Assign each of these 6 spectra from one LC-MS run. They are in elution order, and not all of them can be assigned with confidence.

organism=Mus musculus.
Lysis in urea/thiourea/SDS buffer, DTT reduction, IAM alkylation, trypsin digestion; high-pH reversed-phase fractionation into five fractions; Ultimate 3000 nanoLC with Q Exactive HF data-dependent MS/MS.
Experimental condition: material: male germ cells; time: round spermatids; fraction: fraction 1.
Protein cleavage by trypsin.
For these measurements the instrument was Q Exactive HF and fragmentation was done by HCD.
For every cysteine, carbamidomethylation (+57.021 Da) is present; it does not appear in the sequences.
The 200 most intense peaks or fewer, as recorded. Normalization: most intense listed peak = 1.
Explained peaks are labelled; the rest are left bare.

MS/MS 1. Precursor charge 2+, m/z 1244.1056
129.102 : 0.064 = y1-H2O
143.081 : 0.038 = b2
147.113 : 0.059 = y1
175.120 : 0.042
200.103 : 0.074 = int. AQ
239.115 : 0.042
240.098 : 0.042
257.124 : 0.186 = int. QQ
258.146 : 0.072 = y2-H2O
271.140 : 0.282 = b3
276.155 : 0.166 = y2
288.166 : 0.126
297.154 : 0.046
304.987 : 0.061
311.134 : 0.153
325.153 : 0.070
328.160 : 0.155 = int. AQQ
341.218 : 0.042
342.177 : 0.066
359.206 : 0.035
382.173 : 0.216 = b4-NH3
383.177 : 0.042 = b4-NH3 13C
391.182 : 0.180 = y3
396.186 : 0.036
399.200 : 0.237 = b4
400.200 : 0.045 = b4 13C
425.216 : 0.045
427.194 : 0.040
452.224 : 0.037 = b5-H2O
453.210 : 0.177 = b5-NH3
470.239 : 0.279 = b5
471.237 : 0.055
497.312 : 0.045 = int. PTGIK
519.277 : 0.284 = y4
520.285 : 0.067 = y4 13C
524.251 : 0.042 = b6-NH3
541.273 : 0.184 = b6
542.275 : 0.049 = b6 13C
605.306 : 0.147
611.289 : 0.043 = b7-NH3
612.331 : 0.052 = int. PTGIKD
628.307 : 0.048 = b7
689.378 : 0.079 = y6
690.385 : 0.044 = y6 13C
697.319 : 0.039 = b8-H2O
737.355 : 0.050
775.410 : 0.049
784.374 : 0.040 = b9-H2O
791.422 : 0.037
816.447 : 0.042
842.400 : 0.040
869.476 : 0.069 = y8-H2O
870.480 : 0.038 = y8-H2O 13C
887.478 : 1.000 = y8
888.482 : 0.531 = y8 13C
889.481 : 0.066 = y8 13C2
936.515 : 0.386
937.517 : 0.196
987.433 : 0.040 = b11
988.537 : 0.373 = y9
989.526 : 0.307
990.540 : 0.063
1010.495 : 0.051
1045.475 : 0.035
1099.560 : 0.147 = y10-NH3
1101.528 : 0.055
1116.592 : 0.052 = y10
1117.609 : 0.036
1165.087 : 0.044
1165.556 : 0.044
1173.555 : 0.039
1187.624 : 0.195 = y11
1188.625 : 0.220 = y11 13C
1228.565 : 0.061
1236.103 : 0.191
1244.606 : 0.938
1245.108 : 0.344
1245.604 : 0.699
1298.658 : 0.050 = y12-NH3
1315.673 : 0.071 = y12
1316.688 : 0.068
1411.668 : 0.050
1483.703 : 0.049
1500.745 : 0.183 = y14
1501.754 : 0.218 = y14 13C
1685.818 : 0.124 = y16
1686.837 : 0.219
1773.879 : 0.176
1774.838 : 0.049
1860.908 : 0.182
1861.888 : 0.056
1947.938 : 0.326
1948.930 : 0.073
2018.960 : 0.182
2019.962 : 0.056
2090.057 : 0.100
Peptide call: AAQQAASSSGQGQQAQTPTGIKDEK
Probability: 0.99
Modifications: none
Precursor mass error: -1.2 ppm
Intensity explained: 51%
Species: Mus musculus

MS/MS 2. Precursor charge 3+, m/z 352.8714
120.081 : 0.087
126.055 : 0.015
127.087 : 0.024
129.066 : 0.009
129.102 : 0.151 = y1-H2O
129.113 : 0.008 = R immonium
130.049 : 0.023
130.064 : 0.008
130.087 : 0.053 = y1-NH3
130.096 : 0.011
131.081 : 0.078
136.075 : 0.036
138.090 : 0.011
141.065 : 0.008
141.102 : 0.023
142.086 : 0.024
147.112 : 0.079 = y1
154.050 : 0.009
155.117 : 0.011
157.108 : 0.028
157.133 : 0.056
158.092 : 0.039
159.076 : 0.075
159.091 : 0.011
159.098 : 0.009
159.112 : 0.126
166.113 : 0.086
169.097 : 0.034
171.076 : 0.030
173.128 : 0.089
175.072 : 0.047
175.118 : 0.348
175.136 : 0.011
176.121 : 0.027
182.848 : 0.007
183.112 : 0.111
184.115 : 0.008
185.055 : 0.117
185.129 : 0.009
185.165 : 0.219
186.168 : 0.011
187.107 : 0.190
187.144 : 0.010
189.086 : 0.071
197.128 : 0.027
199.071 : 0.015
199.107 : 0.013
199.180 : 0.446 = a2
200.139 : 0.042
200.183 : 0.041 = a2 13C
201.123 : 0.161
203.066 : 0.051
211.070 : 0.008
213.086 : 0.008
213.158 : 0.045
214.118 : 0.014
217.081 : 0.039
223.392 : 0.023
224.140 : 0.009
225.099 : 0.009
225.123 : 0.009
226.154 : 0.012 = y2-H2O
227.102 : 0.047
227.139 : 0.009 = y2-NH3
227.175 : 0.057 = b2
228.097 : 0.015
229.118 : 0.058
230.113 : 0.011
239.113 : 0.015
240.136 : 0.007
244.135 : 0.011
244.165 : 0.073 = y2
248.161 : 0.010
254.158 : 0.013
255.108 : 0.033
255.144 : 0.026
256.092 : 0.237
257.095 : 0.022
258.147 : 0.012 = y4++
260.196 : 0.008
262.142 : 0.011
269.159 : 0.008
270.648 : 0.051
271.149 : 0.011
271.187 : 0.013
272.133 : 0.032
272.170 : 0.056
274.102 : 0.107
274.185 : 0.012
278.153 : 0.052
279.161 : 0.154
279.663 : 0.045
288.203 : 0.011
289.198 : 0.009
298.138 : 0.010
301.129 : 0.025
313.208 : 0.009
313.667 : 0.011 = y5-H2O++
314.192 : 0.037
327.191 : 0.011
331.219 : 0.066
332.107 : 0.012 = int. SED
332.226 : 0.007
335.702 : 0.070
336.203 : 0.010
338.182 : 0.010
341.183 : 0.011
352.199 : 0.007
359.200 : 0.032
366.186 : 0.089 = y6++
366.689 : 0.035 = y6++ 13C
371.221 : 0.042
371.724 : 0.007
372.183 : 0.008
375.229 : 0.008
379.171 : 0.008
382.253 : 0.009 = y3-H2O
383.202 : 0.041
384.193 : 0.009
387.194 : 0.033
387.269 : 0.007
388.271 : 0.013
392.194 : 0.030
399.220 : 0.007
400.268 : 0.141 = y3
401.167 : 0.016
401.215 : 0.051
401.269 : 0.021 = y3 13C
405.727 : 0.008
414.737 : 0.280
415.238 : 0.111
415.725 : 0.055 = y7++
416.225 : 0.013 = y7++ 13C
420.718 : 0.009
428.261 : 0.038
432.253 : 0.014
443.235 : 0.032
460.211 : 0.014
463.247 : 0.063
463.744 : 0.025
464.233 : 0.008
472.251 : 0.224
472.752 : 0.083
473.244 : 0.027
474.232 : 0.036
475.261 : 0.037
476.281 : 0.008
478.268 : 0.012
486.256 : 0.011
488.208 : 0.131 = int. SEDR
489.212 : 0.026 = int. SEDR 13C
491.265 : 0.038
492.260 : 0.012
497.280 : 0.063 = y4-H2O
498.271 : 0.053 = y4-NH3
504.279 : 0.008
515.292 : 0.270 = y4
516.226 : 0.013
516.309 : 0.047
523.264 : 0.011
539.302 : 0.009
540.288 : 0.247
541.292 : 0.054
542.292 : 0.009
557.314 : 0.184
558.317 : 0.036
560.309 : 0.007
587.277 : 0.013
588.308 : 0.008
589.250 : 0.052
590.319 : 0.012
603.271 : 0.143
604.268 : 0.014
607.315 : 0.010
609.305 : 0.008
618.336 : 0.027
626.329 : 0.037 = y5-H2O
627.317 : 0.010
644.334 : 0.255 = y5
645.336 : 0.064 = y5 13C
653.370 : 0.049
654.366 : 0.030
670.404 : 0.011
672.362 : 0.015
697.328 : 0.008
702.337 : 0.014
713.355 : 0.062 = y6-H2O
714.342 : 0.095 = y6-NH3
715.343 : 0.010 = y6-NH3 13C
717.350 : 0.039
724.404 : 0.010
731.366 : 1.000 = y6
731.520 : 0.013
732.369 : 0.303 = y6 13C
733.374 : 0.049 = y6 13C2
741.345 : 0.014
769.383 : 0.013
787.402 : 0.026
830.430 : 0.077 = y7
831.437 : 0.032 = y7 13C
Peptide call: LIVSEDRPK
Probability: 0.99
Modifications: none
Precursor mass error: -4.9 ppm
Intensity explained: 37%
Species: Mus musculus

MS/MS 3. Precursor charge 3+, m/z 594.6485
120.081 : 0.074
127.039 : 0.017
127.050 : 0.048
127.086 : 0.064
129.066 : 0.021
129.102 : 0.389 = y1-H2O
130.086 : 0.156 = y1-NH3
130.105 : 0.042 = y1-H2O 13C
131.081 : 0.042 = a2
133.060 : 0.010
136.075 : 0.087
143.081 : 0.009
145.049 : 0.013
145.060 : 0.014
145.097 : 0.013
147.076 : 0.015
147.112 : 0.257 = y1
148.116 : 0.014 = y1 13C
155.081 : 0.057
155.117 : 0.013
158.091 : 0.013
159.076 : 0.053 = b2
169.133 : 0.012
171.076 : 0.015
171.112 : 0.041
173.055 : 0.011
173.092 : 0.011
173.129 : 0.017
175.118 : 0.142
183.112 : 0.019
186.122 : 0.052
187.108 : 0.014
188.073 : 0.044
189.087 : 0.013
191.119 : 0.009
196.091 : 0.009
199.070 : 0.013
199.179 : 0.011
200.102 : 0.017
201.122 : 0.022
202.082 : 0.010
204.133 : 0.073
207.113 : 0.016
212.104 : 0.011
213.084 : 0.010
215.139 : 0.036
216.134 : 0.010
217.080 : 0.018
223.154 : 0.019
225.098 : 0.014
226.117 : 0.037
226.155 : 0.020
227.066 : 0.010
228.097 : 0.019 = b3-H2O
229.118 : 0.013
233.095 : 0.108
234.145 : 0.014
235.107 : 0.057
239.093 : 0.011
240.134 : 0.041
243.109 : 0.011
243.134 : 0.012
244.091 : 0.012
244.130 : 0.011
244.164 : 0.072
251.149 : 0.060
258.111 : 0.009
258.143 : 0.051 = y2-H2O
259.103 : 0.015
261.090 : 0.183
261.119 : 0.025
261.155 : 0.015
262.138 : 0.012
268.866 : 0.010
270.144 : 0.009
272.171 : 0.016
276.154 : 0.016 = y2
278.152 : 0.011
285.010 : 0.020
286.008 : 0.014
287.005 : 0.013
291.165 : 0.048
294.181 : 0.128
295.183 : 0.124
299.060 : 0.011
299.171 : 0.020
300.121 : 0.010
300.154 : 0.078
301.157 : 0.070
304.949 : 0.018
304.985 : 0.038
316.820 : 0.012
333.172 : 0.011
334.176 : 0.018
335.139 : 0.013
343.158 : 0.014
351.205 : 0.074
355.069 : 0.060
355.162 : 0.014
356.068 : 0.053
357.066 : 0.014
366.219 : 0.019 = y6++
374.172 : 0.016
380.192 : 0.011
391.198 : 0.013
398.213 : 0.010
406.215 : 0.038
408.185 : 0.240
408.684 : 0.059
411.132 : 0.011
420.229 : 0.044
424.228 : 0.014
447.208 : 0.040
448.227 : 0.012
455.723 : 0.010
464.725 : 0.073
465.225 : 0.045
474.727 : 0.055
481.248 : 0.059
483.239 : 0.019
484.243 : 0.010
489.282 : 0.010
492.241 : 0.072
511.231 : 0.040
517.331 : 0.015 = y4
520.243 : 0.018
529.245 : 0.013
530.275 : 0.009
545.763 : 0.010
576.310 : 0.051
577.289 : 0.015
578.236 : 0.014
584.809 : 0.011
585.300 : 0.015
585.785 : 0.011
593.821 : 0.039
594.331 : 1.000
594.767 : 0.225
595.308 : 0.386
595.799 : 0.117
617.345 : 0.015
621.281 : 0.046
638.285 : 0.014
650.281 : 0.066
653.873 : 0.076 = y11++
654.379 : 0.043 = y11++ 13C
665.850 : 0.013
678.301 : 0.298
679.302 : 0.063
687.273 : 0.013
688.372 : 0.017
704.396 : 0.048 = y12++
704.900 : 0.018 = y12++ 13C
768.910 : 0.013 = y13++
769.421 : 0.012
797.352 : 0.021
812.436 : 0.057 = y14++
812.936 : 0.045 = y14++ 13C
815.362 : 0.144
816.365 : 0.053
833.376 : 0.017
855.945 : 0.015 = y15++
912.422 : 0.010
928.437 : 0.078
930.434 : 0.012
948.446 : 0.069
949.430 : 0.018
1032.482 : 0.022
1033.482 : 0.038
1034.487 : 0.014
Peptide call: ASSETPRPQPVDKLEK
Probability: 0.99
Modifications: none
Precursor mass error: -4.6 ppm
Intensity explained: 17%
Species: Mus musculus

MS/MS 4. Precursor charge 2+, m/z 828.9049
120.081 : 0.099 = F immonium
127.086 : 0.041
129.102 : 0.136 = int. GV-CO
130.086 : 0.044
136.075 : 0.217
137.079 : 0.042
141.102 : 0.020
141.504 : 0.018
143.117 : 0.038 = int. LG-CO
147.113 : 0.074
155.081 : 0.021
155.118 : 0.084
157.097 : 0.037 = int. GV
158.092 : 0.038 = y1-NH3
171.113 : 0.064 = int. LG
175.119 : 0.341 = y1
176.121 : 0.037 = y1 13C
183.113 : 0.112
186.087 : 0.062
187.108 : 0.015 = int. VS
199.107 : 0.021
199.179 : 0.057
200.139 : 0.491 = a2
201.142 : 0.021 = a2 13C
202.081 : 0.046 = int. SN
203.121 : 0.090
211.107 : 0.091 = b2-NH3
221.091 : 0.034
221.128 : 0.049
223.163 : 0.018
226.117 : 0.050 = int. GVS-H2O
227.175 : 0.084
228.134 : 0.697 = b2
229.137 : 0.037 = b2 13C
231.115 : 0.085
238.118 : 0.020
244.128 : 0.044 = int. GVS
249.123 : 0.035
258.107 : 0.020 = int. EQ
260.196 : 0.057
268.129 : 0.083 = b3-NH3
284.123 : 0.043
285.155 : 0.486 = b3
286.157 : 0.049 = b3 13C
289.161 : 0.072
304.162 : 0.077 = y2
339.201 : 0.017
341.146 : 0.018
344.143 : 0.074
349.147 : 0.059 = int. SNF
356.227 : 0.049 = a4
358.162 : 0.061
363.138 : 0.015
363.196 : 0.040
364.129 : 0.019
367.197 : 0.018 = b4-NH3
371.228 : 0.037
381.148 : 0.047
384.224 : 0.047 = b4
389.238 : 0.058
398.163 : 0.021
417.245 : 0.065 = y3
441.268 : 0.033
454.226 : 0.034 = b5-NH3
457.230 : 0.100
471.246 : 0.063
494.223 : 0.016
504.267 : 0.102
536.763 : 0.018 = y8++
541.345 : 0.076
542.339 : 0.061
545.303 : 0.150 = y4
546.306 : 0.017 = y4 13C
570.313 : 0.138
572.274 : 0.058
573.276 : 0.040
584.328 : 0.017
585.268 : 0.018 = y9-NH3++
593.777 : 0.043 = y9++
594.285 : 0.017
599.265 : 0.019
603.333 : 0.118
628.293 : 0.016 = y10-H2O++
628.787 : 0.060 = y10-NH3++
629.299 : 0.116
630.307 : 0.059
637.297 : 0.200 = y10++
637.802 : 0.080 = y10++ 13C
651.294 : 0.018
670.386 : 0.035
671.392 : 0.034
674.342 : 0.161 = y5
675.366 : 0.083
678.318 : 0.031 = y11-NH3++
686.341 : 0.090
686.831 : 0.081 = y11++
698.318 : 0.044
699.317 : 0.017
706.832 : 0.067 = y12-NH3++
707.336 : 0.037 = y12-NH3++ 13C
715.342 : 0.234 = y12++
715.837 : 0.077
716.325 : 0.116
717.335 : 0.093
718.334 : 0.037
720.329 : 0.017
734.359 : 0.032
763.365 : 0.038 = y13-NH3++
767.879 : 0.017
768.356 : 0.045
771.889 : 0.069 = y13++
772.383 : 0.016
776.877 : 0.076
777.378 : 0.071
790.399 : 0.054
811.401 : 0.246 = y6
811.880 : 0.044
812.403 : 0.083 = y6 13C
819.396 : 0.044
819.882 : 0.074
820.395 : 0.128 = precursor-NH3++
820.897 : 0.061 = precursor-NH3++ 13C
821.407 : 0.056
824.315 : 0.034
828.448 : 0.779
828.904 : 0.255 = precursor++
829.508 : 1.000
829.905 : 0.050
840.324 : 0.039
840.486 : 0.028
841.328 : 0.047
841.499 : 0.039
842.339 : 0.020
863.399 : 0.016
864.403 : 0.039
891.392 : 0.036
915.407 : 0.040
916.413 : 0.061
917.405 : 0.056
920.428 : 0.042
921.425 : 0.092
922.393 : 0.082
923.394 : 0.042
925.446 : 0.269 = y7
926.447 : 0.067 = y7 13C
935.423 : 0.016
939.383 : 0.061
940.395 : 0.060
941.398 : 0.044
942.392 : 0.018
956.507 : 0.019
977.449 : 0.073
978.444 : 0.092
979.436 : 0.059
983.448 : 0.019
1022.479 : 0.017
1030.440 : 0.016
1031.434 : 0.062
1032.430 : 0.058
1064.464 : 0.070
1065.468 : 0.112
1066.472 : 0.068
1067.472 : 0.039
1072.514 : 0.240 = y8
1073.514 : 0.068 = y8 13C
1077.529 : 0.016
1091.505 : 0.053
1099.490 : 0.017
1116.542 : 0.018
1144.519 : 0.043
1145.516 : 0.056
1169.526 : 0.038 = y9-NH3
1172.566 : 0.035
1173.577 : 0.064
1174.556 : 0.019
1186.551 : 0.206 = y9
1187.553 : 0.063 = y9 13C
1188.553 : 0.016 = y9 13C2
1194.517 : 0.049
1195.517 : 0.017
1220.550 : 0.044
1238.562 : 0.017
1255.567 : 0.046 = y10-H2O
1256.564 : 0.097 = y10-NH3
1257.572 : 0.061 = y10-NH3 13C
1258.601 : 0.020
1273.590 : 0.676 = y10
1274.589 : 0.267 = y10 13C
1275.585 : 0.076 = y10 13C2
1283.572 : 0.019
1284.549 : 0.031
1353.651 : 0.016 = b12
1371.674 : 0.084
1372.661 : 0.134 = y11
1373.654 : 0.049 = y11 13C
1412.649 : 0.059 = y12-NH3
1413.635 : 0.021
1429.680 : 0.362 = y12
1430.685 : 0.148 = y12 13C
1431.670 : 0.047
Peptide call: NLGVSNFNHEQLER
Probability: 0.99
Modifications: none
Precursor mass error: -3.8 ppm
Intensity explained: 51%
Likely co-fragmented peptide: QDHPSSMGVYGQESGGFSGPGENR [z=3] - 289.161 [y2] | 381.148 [b3] | 572.274 [y5] | 629.299 [y6] | 840.324 [b8] | 863.399 [y8]

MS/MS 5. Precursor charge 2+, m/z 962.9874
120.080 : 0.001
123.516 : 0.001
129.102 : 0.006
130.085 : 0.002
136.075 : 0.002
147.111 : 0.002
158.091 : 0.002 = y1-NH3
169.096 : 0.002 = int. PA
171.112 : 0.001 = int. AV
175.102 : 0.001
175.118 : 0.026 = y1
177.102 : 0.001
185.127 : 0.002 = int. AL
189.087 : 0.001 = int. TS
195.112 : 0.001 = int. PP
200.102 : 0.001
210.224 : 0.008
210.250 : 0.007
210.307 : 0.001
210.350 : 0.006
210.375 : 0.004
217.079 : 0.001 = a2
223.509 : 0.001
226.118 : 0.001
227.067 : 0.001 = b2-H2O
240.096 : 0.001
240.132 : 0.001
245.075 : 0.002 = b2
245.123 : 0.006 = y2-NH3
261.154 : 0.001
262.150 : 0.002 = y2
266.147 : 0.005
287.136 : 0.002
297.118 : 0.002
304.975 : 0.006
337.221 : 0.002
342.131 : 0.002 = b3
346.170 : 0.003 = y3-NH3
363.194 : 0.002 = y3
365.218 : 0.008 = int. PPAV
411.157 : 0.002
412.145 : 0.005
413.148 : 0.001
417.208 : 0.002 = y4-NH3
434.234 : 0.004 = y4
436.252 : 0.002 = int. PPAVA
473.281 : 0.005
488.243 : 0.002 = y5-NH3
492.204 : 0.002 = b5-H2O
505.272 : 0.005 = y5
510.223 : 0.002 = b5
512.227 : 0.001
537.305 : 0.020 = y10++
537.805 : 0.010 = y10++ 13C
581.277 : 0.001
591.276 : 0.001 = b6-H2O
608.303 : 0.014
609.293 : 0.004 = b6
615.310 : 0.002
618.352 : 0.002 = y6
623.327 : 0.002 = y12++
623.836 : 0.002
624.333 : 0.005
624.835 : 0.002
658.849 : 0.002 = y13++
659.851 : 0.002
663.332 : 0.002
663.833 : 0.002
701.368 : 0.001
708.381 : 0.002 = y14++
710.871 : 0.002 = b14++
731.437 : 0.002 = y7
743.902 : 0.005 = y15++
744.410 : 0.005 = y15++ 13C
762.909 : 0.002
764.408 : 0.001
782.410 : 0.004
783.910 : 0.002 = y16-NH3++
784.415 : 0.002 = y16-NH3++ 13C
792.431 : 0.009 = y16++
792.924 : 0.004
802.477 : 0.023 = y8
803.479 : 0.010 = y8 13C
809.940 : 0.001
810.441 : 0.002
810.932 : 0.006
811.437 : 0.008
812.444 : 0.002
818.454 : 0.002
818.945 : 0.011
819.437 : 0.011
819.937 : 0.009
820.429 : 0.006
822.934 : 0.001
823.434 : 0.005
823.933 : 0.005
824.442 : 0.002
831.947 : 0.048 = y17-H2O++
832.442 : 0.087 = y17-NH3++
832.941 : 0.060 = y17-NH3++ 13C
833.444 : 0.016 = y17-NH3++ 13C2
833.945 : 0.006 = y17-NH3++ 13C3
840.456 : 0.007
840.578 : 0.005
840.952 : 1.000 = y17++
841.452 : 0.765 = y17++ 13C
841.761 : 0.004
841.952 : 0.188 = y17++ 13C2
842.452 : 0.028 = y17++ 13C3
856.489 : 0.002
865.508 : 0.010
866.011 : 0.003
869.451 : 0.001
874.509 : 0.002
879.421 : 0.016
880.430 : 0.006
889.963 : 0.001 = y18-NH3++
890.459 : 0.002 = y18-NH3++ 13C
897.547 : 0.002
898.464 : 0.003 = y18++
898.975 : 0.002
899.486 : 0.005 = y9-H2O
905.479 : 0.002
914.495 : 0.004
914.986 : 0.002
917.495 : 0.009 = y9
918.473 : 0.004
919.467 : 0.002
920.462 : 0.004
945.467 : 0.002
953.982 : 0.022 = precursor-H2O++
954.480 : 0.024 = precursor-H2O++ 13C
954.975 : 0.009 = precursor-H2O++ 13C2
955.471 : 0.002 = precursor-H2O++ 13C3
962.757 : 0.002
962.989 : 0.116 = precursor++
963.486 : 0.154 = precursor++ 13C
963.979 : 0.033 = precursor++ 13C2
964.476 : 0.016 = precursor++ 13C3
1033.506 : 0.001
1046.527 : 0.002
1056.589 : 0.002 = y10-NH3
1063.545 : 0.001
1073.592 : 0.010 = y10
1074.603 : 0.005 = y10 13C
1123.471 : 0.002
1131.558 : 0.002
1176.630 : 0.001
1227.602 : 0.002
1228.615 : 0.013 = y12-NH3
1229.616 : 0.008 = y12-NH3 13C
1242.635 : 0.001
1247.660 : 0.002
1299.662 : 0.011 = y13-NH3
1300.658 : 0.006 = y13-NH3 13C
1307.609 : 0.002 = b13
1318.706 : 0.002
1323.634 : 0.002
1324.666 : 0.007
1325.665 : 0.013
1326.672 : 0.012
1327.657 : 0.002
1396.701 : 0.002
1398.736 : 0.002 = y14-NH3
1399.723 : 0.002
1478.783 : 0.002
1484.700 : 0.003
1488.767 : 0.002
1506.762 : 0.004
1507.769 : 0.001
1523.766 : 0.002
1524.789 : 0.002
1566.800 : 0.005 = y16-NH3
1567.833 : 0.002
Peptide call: EDPPAVAGDRDALLAATSR
Probability: 0.60
Could also be: something unlisted - 0.40

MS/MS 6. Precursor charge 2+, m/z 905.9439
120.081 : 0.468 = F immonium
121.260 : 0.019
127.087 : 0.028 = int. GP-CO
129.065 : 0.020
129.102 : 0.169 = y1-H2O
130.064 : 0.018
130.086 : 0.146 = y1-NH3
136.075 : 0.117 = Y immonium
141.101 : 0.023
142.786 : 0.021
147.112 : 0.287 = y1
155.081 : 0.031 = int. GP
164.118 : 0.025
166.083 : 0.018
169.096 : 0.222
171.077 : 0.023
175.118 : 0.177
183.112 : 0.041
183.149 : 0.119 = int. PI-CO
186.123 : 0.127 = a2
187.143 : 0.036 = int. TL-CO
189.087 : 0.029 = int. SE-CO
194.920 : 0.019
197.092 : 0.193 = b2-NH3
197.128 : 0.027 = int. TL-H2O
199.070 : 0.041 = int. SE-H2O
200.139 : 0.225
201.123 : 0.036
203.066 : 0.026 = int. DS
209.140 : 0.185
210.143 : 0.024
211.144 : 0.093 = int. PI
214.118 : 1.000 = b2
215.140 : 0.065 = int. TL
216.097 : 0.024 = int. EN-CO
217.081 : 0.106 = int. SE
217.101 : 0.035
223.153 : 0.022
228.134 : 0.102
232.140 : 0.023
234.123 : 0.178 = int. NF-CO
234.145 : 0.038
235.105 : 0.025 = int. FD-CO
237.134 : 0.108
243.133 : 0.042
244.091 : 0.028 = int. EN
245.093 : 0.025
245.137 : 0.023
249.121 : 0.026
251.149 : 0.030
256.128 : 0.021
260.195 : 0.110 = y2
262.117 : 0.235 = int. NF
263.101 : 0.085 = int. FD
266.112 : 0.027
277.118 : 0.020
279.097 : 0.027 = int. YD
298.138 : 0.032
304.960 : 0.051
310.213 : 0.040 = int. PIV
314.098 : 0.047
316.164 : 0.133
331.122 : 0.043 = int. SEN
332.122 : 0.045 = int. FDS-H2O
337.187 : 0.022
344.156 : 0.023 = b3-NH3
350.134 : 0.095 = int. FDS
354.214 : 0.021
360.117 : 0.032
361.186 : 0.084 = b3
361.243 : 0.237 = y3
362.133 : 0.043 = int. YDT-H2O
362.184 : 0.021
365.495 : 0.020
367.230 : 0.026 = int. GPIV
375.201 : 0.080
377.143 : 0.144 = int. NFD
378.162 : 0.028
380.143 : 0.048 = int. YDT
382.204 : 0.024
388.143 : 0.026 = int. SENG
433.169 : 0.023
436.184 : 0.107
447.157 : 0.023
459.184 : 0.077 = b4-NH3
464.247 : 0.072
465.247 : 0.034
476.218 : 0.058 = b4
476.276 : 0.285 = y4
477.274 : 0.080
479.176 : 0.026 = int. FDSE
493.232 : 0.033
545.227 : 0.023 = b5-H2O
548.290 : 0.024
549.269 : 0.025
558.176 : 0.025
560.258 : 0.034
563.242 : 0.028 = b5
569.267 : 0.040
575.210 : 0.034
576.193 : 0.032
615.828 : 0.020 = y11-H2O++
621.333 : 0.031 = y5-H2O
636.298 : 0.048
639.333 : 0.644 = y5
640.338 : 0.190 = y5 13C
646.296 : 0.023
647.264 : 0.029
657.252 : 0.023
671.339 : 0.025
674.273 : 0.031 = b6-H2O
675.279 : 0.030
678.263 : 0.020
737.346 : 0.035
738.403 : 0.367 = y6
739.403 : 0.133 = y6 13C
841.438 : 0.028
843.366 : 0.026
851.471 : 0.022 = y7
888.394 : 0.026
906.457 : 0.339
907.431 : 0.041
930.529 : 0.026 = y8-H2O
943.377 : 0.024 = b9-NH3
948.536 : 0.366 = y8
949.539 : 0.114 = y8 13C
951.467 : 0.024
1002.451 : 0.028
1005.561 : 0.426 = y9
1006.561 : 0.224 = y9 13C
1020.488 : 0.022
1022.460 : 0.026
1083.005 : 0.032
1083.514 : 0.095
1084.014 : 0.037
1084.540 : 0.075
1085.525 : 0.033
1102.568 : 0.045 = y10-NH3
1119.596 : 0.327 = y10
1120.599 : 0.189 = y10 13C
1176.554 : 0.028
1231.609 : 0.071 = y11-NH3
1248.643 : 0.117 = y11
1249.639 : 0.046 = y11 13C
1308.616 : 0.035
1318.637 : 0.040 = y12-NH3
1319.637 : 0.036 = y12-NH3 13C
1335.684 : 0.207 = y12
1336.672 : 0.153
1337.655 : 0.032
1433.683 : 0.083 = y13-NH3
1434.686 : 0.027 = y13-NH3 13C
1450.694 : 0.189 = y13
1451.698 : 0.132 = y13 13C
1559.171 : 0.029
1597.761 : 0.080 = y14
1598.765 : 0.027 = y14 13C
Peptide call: VNFDSENGPIVYDTLK
Probability: 0.99
Modifications: none
Precursor mass error: -2.9 ppm
Intensity explained: 70%
Species: Mus musculus